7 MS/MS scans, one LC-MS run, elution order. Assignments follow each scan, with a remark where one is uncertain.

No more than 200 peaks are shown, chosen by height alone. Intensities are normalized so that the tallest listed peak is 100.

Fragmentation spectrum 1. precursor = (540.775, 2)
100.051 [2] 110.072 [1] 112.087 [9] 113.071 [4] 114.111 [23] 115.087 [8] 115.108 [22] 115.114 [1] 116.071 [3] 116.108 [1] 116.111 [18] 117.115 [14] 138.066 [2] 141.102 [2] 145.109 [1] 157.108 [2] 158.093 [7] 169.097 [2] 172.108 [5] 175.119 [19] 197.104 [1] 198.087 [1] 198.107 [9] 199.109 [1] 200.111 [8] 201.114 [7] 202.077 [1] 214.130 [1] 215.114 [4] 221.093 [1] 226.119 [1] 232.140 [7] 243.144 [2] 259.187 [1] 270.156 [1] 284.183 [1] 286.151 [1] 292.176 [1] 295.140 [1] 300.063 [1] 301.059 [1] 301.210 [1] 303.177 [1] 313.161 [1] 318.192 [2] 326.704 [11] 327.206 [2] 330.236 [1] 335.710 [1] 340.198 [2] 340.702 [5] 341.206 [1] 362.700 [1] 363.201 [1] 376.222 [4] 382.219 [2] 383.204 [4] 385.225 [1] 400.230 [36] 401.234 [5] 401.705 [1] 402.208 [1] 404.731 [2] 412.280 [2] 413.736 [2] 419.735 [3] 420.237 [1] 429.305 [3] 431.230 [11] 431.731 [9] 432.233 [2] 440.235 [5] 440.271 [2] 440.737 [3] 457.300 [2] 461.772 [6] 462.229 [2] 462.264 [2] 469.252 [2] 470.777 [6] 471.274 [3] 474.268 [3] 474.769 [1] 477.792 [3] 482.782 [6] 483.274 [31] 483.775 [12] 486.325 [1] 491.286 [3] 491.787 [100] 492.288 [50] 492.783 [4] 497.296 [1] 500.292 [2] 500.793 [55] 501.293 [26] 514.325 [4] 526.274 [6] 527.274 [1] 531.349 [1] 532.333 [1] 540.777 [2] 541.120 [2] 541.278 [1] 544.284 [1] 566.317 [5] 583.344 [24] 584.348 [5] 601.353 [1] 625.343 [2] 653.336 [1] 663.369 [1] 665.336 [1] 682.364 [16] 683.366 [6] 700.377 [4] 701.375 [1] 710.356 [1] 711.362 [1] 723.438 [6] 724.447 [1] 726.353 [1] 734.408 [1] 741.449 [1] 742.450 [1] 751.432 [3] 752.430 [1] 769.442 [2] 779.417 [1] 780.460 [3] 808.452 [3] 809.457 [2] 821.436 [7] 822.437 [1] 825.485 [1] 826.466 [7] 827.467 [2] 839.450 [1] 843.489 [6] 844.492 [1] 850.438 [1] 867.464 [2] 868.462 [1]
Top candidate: (itraq4)-RGVGS(ph)PAGR (0.99)
Explained peaks: 175.12 (y1), 232.14 (y2), 303.18 (y3), 400.23 (y4), 301.21 (b1), 457.30 (b3), 514.33 (b4), 157.11 (y1-H2O), 158.09 (y1-NH3), 214.13 (y2-H2O), 215.11 (y2-NH3), 286.15 (y3-NH3), 382.22 (y4-H2O), 383.20 (y4-NH3), 469.25 (y5-H3PO4), 526.27 (y6-H3PO4), 625.34 (y7-H3PO4), 682.36 (y8-H3PO4), 440.27 (b3-NH3), 497.30 (b4-NH3), 583.34 (b5-H3PO4), 292.18 (b5-H3PO4++), 340.70 (b6-H3PO4++), 751.43 (b7-H3PO4), 376.22 (b7-H3PO4++), 808.45 (b8-H3PO4), 404.73 (b8-H3PO4++), 330.24 (a2), 429.31 (a3), 486.33 (a4), 491.79 (precursor-H3PO4++), 540.78 (precursor++), 141.10 (int. PA-CO), 169.10 (int. PA), 226.12 (int. PAG), 112.09 (Imm-R-NH3), 145.11 (cleaved tag), 114.11 (reporter), 115.11 (reporter), 115.11 (reporter), 116.11 (reporter), 116.11 (reporter), 117.12 (reporter), 341.21 (b6-H3PO4++ iso1), 401.23 (y4 iso1), 492.29 (precursor-H3PO4++ iso1), 527.27 (y6-H3PO4 iso1), 541.28 (precursor++ iso1), 584.35 (b5-H3PO4 iso1), 683.37 (y8-H3PO4 iso1), 752.43 (b7-H3PO4 iso1), 809.46 (b8-H3PO4 iso1)

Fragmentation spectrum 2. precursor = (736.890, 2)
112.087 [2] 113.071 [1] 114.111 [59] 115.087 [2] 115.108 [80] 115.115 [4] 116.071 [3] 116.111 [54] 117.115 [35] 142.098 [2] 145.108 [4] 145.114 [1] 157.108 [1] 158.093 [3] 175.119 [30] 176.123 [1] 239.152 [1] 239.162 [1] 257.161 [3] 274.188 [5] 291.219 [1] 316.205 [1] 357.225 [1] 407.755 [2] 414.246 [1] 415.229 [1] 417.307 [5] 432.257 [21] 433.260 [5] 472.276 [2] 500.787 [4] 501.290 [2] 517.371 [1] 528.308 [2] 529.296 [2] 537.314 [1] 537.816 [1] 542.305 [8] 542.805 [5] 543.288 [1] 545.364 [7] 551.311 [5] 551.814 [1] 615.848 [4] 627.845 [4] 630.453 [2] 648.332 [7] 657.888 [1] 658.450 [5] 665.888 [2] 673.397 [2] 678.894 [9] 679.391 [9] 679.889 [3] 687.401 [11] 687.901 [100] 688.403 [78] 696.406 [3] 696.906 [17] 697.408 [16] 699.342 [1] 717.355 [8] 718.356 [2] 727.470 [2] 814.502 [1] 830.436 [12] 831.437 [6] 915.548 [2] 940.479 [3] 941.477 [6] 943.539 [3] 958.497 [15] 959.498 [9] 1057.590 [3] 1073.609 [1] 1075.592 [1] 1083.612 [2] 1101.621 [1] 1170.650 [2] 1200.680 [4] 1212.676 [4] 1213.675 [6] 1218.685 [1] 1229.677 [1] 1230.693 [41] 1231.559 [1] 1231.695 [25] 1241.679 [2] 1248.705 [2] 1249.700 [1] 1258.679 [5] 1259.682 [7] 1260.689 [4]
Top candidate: (itraq4)-K(itraq4)QLS(ph)SEGTVR (0.95)
Explained peaks: 175.12 (y1), 274.19 (y2), 432.26 (y4), 648.33 (y6), 417.31 (b1), 545.36 (b2), 658.45 (b3), 157.11 (y1-H2O), 158.09 (y1-NH3), 257.16 (y2-NH3), 357.23 (y3-H2O), 414.25 (y4-H2O), 415.23 (y4-NH3), 543.29 (y5-H2O), 717.36 (y7-H3PO4), 830.44 (y8-H3PO4), 958.50 (y9-H3PO4), 727.47 (b4-H3PO4), 814.50 (b5-H3PO4), 407.76 (b5-H3PO4++), 943.54 (b6-H3PO4), 472.28 (b6-H3PO4++), 500.79 (b7-H3PO4++), 1101.62 (b8-H3PO4), 551.31 (b8-H3PO4++), 1200.68 (b9-H3PO4), 517.37 (a2), 630.45 (a3), 687.90 (precursor-H3PO4++), 112.09 (Imm-R-NH3), 145.11 (cleaved tag), 114.11 (reporter), 115.11 (reporter), 115.12 (reporter), 116.11 (reporter), 117.12 (reporter), 176.12 (y1 iso1), 433.26 (y4 iso1), 501.29 (b7-H3PO4++ iso1), 551.81 (b8-H3PO4++ iso1), 688.40 (precursor-H3PO4++ iso1), 718.36 (y7-H3PO4 iso1), 831.44 (y8-H3PO4 iso1), 959.50 (y9-H3PO4 iso1)

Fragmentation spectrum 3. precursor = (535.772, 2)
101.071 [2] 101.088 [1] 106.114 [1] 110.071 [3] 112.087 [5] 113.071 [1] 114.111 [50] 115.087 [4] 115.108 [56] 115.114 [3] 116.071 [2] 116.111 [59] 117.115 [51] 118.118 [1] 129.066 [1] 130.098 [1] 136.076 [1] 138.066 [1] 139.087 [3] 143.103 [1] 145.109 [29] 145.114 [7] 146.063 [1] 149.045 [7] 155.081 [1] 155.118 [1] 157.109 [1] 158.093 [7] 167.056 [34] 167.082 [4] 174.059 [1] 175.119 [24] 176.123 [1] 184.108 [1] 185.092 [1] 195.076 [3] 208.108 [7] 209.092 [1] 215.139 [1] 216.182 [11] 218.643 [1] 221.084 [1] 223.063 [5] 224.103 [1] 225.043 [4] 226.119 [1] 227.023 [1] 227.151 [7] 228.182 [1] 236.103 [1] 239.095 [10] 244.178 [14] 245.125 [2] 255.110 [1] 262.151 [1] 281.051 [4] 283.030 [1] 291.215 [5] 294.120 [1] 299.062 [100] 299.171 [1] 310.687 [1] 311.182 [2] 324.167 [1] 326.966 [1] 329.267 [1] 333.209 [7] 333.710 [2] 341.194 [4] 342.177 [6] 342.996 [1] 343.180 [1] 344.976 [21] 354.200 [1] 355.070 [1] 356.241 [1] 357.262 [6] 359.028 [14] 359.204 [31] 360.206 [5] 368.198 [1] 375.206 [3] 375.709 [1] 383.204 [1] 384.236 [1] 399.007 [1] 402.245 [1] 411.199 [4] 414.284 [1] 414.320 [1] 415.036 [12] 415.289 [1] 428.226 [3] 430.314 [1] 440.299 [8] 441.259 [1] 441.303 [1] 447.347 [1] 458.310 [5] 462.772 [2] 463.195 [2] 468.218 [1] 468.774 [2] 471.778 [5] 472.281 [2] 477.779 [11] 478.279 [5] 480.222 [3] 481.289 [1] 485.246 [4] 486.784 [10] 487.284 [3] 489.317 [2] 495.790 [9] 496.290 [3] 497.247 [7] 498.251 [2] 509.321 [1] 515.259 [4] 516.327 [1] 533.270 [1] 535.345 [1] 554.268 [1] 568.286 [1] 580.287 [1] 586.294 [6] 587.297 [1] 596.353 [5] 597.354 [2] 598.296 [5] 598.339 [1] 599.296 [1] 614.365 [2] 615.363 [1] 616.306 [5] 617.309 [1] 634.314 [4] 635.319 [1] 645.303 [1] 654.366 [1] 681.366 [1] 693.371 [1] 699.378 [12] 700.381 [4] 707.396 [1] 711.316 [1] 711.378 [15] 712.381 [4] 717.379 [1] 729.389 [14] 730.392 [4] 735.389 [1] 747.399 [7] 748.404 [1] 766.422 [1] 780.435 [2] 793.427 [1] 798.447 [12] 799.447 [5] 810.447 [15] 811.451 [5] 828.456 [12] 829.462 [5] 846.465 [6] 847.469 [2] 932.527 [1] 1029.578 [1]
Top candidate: (itraq4)-VLTSS(ph)PSR (0.95)
Explained peaks: 175.12 (y1), 262.15 (y2), 359.20 (y3), 244.18 (b1), 357.26 (b2), 458.31 (b3), 157.11 (y1-H2O), 158.09 (y1-NH3), 245.13 (y2-NH3), 341.19 (y3-H2O), 342.18 (y3-NH3), 428.23 (y4-H3PO4), 515.26 (y5-H3PO4), 616.31 (y6-H3PO4), 729.39 (y7-H3PO4), 440.30 (b3-H2O), 614.37 (b5-H3PO4), 798.45 (b7-H3PO4), 216.18 (a1), 329.27 (a2), 430.31 (a3), 486.78 (precursor-H3PO4++), 112.09 (Imm-R-NH3), 145.11 (cleaved tag), 114.11 (reporter), 115.11 (reporter), 115.11 (reporter), 116.11 (reporter), 117.12 (reporter), 118.12 (reporter iso1), 176.12 (y1 iso1), 343.18 (y3-NH3 iso1), 360.21 (y3 iso1), 441.30 (b3-H2O iso1), 487.28 (precursor-H3PO4++ iso1), 615.36 (b5-H3PO4 iso1), 617.31 (y6-H3PO4 iso1), 730.39 (y7-H3PO4 iso1), 799.45 (b7-H3PO4 iso1)

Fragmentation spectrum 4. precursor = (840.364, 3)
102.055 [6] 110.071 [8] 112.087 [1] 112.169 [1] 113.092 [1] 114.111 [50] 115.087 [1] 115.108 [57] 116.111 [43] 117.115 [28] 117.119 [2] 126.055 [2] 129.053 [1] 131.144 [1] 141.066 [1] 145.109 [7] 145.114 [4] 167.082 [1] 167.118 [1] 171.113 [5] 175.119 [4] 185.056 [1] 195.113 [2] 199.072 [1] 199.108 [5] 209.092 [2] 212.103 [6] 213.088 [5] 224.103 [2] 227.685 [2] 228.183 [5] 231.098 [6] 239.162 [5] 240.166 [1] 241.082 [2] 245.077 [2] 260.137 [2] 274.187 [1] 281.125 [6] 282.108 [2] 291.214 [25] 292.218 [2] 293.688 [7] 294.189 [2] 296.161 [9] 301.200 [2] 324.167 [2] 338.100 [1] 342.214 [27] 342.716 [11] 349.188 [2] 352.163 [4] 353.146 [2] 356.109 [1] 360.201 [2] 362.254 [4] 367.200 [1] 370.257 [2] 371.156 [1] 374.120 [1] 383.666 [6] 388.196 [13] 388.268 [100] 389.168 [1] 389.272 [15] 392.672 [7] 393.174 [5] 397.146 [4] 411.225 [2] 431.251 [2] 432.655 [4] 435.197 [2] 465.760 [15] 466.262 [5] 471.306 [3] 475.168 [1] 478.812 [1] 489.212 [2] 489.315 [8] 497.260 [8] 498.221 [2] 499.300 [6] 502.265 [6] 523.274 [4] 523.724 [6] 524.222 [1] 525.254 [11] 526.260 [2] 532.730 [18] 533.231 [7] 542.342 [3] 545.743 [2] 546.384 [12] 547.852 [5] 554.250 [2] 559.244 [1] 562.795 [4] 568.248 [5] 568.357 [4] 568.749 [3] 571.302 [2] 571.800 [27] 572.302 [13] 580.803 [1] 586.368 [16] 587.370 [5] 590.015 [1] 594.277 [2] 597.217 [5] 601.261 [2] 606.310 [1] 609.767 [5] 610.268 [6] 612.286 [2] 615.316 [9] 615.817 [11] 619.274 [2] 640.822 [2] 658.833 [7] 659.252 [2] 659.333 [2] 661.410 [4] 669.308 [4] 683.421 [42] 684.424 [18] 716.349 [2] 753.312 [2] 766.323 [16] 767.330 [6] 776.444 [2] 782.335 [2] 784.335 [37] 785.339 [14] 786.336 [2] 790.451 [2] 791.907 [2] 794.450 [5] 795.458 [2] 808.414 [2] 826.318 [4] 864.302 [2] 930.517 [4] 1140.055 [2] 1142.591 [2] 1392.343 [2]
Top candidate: (itraq4)-DGAHSGDPNS(ph)ATEEDEPPTPK(itraq4) (0.98)
Explained peaks: 291.21 (y1), 388.27 (y2), 489.32 (y3), 586.37 (y4), 293.69 (y4++), 683.42 (y5), 342.21 (y5++), 260.14 (b1), 388.20 (b3), 525.25 (b4), 612.29 (b5), 669.31 (b6), 784.34 (b7), 392.67 (b7++), 498.22 (b9++), 274.19 (y1-NH3), 370.26 (y2-H2O), 471.31 (y3-H2O), 568.36 (y4-H2O), 794.45 (y6-H2O), 594.28 (b5-H2O), 766.32 (b7-H2O), 383.67 (b7-H2O++), 489.21 (b9-H2O++), 532.73 (b10-H3PO4++), 568.25 (b11-H3PO4++), 659.25 (b12-NH3++), 360.20 (a3), 497.26 (a4), 167.12 (int. PP-CO), 171.11 (int. PT-CO), 195.11 (int. PP), 199.11 (int. PT), 212.10 (int. PN), 213.09 (int. DP), 231.10 (int. TE), 245.08 (int. ED), 296.16 (int. PPT), 356.11 (int. EED-H2O), 374.12 (int. EED), 397.15 (int. HSGD), 475.17 (int. TEED), 102.06 (Imm-E), 110.07 (Imm-H), 145.11 (cleaved tag), 114.11 (reporter), 115.11 (reporter), 116.11 (reporter), 117.12 (reporter), 117.12 (reporter), 292.22 (y1 iso1), 294.19 (y4++ iso1), 342.72 (y5++ iso1), 389.27 (y2 iso1), 393.17 (b7++ iso1), 526.26 (b4 iso1), 533.23 (b10-H3PO4++ iso1), 568.75 (b11-H3PO4++ iso1), 587.37 (y4 iso1), 684.42 (y5 iso1), 767.33 (b7-H2O iso1), 785.34 (b7 iso1), 786.34 (b7 iso2), 795.46 (y6-H2O iso1)

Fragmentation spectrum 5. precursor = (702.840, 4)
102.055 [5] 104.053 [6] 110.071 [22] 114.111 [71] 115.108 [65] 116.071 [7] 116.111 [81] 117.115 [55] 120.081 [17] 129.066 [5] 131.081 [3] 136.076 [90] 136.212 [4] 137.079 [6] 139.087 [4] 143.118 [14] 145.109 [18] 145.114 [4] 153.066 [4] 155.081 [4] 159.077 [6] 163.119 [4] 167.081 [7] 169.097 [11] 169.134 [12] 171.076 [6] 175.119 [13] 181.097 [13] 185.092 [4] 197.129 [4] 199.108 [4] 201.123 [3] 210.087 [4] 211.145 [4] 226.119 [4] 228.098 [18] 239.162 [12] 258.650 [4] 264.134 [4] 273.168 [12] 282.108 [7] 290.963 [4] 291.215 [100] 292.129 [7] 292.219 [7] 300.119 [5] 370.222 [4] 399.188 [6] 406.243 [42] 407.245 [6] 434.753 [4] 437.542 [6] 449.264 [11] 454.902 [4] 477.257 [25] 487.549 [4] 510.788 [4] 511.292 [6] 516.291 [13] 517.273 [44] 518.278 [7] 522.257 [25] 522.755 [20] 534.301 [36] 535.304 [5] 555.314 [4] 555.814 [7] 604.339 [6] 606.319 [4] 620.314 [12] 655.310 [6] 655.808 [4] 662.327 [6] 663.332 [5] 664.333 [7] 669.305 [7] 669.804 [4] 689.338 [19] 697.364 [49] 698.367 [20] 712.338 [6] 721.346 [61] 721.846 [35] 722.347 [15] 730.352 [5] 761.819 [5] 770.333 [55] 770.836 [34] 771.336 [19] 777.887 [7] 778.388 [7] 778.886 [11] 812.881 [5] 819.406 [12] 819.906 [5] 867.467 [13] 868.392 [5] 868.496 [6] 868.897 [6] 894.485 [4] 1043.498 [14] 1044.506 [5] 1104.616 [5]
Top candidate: (itraq4)-QGFPDRES(ph)PVSDLTSTGLYQDK(itraq4) (0.99)
Explained peaks: 291.22 (y1), 406.24 (y2), 534.30 (y3), 697.36 (y4), 867.47 (y6), 273.17 (b1), 477.26 (b3), 689.34 (b5), 669.31 (b10++), 770.33 (b12++), 516.29 (y3-H2O), 517.27 (y3-NH3), 258.65 (y3-H2O++), 1043.50 (b8-H3PO4), 522.26 (b8-H3PO4++), 620.31 (b10-H3PO4++), 721.35 (b12-H3PO4++), 761.82 (b12-NH3++), 777.89 (b13-H3PO4++), 868.39 (b14-H2O++), 449.26 (a3), 131.08 (int. TG-CO), 159.08 (int. TG), 169.13 (int. PV-CO), 197.13 (int. PV), 264.13 (int. YQ-CO), 292.13 (int. YQ), 399.19 (int. PVSD), 102.06 (Imm-E), 120.08 (Imm-F), 136.08 (Imm-Y), 145.11 (cleaved tag), 114.11 (reporter), 115.11 (reporter), 116.11 (reporter), 117.12 (reporter), 137.08 (Imm-Y iso1), 292.22 (y1 iso1), 407.25 (y2 iso1), 518.28 (y3-NH3 iso1), 522.76 (b8-H3PO4++ iso1), 535.30 (y3 iso1), 669.80 (b10++ iso1), 698.37 (y4 iso1), 721.85 (b12-H3PO4++ iso1), 722.35 (b12-H3PO4++ iso2), 770.84 (b12++ iso1), 771.34 (b12++ iso2), 778.39 (b13-H3PO4++ iso1), 778.89 (b13-H3PO4++ iso2), 868.90 (b14-H2O++ iso1), 1044.51 (b8-H3PO4 iso1)

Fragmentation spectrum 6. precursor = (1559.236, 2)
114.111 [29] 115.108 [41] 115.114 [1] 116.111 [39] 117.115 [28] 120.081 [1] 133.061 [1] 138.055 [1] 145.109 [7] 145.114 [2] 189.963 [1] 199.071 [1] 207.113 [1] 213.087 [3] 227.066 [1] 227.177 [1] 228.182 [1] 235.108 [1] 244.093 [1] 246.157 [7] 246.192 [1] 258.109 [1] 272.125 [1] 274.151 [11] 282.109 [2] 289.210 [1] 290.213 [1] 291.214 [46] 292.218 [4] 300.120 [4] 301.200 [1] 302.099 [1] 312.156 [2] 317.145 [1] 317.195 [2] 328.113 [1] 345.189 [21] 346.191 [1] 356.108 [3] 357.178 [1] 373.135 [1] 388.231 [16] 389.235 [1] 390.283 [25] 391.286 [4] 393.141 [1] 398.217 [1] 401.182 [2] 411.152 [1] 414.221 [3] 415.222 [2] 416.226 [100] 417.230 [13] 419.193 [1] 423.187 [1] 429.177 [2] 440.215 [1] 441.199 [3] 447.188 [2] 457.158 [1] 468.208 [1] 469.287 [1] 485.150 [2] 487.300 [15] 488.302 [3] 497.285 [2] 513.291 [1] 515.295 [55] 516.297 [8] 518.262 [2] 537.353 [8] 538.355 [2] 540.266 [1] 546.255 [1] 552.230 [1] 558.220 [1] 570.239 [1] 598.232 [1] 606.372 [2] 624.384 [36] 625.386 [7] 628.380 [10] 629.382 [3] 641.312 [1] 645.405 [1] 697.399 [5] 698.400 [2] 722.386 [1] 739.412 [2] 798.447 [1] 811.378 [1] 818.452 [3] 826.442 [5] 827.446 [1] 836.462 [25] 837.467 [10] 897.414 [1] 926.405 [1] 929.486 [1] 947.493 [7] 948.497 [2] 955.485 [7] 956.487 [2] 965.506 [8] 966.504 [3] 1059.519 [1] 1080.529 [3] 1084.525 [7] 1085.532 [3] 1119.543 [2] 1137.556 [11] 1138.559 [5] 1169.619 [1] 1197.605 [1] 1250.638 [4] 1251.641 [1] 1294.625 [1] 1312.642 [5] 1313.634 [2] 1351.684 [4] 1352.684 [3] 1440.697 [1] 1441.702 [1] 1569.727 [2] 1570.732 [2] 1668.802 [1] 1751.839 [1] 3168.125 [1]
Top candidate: (itraq4)-EAAVLS(ph)EEELDQEVTIGDEPDSFVK(itraq4) (0.99)
Explained peaks: 291.21 (y1), 390.28 (y2), 537.35 (y3), 624.38 (y4), 739.41 (y5), 836.46 (y6), 965.51 (y7), 1080.53 (y8), 1137.56 (y9), 1250.64 (y10), 1351.68 (y11), 274.15 (b1), 345.19 (b2), 416.23 (b3), 515.30 (b4), 628.38 (b5), 606.37 (y4-H2O), 722.39 (y5-NH3), 818.45 (y6-H2O), 947.49 (y7-H2O), 1119.54 (y9-H2O), 398.22 (b3-H2O), 497.29 (b4-H2O), 697.40 (b6-H3PO4), 826.44 (b7-H3PO4), 955.49 (b8-H3PO4), 1084.53 (b9-H3PO4), 1197.61 (b10-H3PO4), 1312.64 (b11-H3PO4), 1440.70 (b12-H3PO4), 1569.73 (b13-H3PO4), 1668.80 (b14-H3PO4), 246.16 (a1), 317.20 (a2), 388.23 (a3), 487.30 (a4), 207.11 (int. SF-CO), 213.09 (int. PD), 235.11 (int. SF), 244.09 (int. DQ), 258.11 (int. QE), 282.11 (int. PDS-H2O), 300.12 (int. PDS), 302.10 (int. GDE), 357.18 (int. LDQ), 373.14 (int. DQE), 447.19 (int. PDSF), 457.16 (int. DEPD), 546.26 (int. PDSFV), 120.08 (Imm-F), 145.11 (cleaved tag), 114.11 (reporter), 115.11 (reporter), 115.11 (reporter), 116.11 (reporter), 117.12 (reporter), 292.22 (y1 iso1), 346.19 (b2 iso1), 389.24 (a3 iso1), 391.29 (y2 iso1), 417.23 (b3 iso1), 488.30 (a4 iso1), 516.30 (b4 iso1), 538.36 (y3 iso1), 625.39 (y4 iso1), 629.38 (b5 iso1), 698.40 (b6-H3PO4 iso1), 827.45 (b7-H3PO4 iso1), 837.47 (y6 iso1), 948.50 (y7-H2O iso1), 956.49 (b8-H3PO4 iso1), 966.50 (y7 iso1), 1085.53 (b9-H3PO4 iso1), 1138.56 (y9 iso1), 1251.64 (y10 iso1), 1313.63 (b11-H3PO4 iso1), 1352.68 (y11 iso1), 1441.70 (b12-H3PO4 iso1), 1570.73 (b13-H3PO4 iso1)

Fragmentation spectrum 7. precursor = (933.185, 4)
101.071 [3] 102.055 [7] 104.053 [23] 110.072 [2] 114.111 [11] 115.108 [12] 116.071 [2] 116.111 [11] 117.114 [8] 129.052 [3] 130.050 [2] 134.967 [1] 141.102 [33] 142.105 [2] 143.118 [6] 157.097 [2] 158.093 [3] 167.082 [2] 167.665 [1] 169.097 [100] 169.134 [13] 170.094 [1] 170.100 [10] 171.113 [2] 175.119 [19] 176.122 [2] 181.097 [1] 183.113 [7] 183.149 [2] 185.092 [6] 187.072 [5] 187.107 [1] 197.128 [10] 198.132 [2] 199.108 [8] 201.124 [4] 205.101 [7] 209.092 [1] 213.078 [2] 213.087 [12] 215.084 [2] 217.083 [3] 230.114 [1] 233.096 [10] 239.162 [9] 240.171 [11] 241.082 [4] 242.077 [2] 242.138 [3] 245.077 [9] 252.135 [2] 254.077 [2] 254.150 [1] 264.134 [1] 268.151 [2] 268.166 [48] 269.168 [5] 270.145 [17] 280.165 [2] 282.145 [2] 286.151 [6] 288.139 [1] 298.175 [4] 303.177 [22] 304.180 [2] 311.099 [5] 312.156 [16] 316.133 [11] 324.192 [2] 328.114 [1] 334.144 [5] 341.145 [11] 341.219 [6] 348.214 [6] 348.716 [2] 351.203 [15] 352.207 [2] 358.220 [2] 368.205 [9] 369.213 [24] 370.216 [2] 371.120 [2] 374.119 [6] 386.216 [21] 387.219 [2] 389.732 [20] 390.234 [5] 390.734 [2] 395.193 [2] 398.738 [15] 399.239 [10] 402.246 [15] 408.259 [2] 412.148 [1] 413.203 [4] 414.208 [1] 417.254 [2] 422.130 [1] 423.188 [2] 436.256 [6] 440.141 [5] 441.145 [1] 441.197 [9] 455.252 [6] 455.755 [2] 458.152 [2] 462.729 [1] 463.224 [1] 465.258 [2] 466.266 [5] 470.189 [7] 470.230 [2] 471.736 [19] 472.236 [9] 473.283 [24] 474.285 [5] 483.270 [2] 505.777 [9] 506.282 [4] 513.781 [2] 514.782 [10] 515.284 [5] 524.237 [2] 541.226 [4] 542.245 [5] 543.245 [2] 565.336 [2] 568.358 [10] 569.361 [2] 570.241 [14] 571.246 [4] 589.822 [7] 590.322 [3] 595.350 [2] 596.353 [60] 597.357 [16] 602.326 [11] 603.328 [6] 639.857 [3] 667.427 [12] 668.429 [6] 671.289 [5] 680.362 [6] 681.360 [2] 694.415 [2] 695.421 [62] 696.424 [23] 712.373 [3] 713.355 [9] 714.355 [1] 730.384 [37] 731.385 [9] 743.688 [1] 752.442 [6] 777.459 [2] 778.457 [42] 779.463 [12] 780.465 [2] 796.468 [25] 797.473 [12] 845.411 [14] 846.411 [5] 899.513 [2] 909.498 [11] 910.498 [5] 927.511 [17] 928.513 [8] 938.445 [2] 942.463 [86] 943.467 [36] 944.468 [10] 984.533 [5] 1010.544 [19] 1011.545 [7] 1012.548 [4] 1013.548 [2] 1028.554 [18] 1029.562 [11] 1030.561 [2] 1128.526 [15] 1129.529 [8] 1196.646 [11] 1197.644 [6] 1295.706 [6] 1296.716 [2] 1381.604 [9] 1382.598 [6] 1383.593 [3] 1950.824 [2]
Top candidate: (itraq4)-GPSPLVTMTPAVPAVT(ph)PVDEESSDGEPDQEAVQR (0.55); alternatively (itraq4)-GPSPLVTMTPAVPAVTPVDEES(ph)SDGEPDQEAVQR (0.20); alternatively (itraq4)-GPSPLVTMTPAVPAVTPVDEESS(ph)DGEPDQEAVQR (0.20)
The site of the modification is ambiguous.
Explained peaks (best match): 175.12 (y1), 303.18 (y2), 402.25 (y3), 473.28 (y4), 602.33 (y5), 730.38 (y6), 845.41 (y7), 942.46 (y8), 471.74 (y8++), 1128.53 (y10), 386.22 (b3), 483.27 (b4), 596.35 (b5), 695.42 (b6), 796.47 (b7), 927.51 (b8), 1028.55 (b9), 1196.65 (b11), 1295.71 (b12), 158.09 (y1-NH3), 286.15 (y2-NH3), 712.37 (y6-H2O), 713.36 (y6-NH3), 462.73 (y8-H2O++), 463.22 (y8-NH3++), 368.21 (b3-H2O), 465.26 (b4-H2O), 778.46 (b7-H2O), 909.50 (b8-H2O), 1010.54 (b9-H2O), 358.22 (a3), 568.36 (a5), 667.43 (a6), 899.51 (a8), 141.10 (int. PA-CO), 143.12 (int. AV-CO), 157.10 (int. PS-CO), 167.08 (int. PS-H2O), 169.10 (int. PA), 169.13 (int. VP-CO), 171.11 (int. AV), 181.10 (int. TP-H2O), 183.11 (int. VT-H2O), 185.09 (int. PS), 187.07 (int. GE), 197.13 (int. VP), 199.11 (int. TP), 201.12 (int. VT), 205.10 (int. TM-CO), 213.09 (int. PD), 215.08 (int. TM-H2O), 217.08 (int. ES), 233.10 (int. TM), 245.08 (int. DE), 252.14 (int. TPA-H2O), 264.13 (int. PSP-H2O), 268.17 (int. PAV), 270.15 (int. TPA), 280.17 (int. SPL-H2O), 282.15 (int. PSP), 298.18 (int. SPL), 312.16 (int. PVD), 316.13 (int. TMT-H2O), 334.14 (int. TMT), 341.15 (int. PDQ), 369.21 (int. TPAV), 374.12 (int. DEE), 436.26 (int. PAVPA), 441.20 (int. PVDE), 470.19 (int. EPDQ), 541.23 (int. PDQEA), 570.24 (int. PVDEE), 101.07 (Imm-Q), 102.06 (Imm-E), 104.05 (Imm-M), 114.11 (reporter), 115.11 (reporter), 116.11 (reporter), 117.11 (reporter), 142.11 (int. PA-CO iso1), 170.10 (int. PA iso1), 176.12 (y1 iso1), 198.13 (int. VP iso1), 269.17 (int. PAV iso1), 304.18 (y2 iso1), 370.22 (int. TPAV iso1), 387.22 (b3 iso1), 472.24 (y8++ iso1), 474.29 (y4 iso1), 569.36 (a5 iso1), 571.25 (int. PVDEE iso1), 597.36 (b5 iso1), 603.33 (y5 iso1), 668.43 (a6 iso1), 696.42 (b6 iso1), 714.36 (y6-NH3 iso1), 731.39 (y6 iso1), 779.46 (b7-H2O iso1), 780.47 (b7-H2O iso2), 797.47 (b7 iso1), 846.41 (y7 iso1), 910.50 (b8-H2O iso1), 928.51 (b8 iso1), 943.47 (y8 iso1), 944.47 (y8 iso2), 1011.55 (b9-H2O iso1), 1012.55 (b9-H2O iso2), 1013.55 (b9-H2O iso3), 1029.56 (b9 iso1), 1030.56 (b9 iso2), 1129.53 (y10 iso1), 1197.64 (b11 iso1), 1296.72 (b12 iso1)

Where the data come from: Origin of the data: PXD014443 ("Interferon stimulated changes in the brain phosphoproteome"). Taxonomy: Mus musculus. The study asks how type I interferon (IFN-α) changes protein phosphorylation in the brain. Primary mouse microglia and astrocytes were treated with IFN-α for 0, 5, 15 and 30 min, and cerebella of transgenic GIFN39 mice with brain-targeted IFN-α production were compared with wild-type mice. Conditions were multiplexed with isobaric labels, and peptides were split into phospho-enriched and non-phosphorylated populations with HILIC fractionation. Conditions of this sample: material: primary astrocytes; extract: singly phosphorylated peptides; fraction: 2. The protease here was trypsin. Instrument = Q Exactive.